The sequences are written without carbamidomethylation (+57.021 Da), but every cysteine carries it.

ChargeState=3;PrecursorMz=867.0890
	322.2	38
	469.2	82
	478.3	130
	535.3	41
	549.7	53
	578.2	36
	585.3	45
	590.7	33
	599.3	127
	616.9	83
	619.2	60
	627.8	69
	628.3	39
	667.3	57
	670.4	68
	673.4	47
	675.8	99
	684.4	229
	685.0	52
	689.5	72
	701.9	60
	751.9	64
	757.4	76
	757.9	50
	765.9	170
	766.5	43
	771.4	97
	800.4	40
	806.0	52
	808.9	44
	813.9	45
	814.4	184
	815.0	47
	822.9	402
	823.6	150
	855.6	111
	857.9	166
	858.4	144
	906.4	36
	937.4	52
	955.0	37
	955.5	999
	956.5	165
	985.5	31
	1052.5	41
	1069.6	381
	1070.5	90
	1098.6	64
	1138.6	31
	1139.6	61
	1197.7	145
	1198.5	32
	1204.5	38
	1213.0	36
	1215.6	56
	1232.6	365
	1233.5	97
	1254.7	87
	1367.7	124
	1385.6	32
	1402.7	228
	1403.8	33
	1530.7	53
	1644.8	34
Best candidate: LNAYHTAVNNVGIYNPSSNTFFR (secure)
Modifications: none
Chemical formula: C117H171N33O35
Matched intensity: 76%
Cleavages seen: 10 of 22
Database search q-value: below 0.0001
Protein's organism: Prymnesium parvum
Neutral mass: 2598.245 Da
Residues whose order the peaks leave open: L1-N10, S17-T20
Ions assigned: 322.2 is y2; 469.2 is y3; 478.3 is y8^2; 535.3 is y9^2; 549.7 is b10^2; 599.3 is b5 or b11^2; 616.9 is y10^2; 627.8 is b12^2; 667.3 is y5-NH3; 673.4 is y11^2; 675.8 is b13-H2O^2 or b13-NH3^2; 684.4 is y5 or b13^2; 701.9 is y12^2; 765.9 is b14^2; 771.4 is y6 or b7; 813.9 is b15-H2O^2; 822.9 is b15^2; 858.4 is y7; 937.4 is y8-H2O; 955.5 is y8; 956.5 is y8 13C; 1052.5 is y9-NH3; 1069.6 is y9; 1070.5 is y9 13C; 1098.6 is b10; 1139.6 is b21^2; 1197.7 is b11; 1198.5 is b11 13C; 1213.0 is b22^2; 1215.6 is y10-NH3; 1232.6 is y10; 1233.5 is y10 13C; 1254.7 is b12; 1367.7 is b13; 1402.7 is y12; 1403.8 is y12 13C; 1530.7 is b14; 1644.8 is b15

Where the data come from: Organism(s): Prymnesium parvum. The sample: strain: 12B1; material: lyophilized cell pellet; extract: tryptic peptides (urea/SDS lysate). Enzymatic digestion was performed using trypsin. Mass spectrometer Orbitrap Fusion, fragmentation CID. Fragment masses are of low resolution, good to about 0.5 m/z.